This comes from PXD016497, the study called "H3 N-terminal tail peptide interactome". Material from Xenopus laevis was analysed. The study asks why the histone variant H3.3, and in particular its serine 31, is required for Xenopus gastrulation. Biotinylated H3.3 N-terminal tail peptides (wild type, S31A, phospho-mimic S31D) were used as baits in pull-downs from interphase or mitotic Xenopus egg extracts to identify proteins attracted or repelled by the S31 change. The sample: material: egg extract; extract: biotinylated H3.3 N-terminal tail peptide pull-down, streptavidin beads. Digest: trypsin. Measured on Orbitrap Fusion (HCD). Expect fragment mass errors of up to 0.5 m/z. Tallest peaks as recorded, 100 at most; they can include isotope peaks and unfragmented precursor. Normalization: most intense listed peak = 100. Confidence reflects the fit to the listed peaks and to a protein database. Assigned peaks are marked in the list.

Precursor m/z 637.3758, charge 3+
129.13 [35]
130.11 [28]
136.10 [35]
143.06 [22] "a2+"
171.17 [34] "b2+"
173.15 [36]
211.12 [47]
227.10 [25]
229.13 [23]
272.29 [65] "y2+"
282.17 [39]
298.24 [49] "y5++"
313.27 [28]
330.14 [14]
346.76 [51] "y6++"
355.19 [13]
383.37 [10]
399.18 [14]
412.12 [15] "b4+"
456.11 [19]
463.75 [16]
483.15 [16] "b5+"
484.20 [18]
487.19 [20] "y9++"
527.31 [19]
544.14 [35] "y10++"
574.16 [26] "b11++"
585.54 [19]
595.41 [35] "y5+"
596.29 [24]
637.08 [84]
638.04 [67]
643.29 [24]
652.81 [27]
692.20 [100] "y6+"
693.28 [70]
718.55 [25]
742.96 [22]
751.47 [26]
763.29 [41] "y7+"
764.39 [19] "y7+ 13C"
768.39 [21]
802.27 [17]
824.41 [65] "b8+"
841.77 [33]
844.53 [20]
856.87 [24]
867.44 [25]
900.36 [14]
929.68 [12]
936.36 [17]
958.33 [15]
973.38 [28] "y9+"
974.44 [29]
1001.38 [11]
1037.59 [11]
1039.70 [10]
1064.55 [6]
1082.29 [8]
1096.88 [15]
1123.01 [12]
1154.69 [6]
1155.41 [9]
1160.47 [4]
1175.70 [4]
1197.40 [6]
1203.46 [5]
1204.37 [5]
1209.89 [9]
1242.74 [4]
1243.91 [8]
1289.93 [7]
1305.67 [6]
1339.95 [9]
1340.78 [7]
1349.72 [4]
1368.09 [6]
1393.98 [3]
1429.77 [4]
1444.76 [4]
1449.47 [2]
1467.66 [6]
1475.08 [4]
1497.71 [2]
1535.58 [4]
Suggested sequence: AVLQALEVLPLAPPPEPR
Conf.: 99%
Alternatives: none found
PTMs: none
Formula: C89H148N22O24
Precursor mass error: +1.0 ppm
Explained intensity: 33%
Bonds covered: 9 of 17
Neutral mass: 1909.106 Da
Order not fixed by the main ion series: A1-V2, L3-Q4, L6-V8, P10-L11, P14-E16, P17-R18